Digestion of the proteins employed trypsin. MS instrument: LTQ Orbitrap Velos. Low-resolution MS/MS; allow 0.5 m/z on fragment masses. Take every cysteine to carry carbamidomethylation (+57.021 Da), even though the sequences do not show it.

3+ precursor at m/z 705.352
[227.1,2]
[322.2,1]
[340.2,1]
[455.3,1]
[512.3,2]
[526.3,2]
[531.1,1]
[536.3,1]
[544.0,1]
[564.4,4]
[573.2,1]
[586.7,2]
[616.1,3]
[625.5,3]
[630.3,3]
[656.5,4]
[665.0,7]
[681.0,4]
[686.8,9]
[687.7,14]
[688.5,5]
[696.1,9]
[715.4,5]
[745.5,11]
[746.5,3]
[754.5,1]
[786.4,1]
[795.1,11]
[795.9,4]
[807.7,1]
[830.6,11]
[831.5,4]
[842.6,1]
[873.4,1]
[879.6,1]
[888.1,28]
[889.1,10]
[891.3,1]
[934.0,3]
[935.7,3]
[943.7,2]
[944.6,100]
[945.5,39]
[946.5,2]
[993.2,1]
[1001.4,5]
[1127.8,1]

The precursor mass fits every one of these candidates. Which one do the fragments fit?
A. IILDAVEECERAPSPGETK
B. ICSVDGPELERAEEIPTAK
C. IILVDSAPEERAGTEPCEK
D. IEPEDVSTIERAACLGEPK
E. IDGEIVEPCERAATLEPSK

Result: A, IILDAVEECERAPSPGETK. Matching b and y ions: 20 for A, 1 for B, 6 for C, 6 for D and 4 for E.

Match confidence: 99%
Fragment ions: b2 (227.1), y11 2+ (616.1), b6 (625.5), y17 3+ (630.3), b11 2+ (665.0), y12 2+ (681.0), y7 (715.4), y13 2+ (745.5), y14 2+ (795.1), y15 2+ (830.6), y16 2+ (888.1), b17 2+ (934.0), y17 2+ (944.6), y18 2+ (1001.4)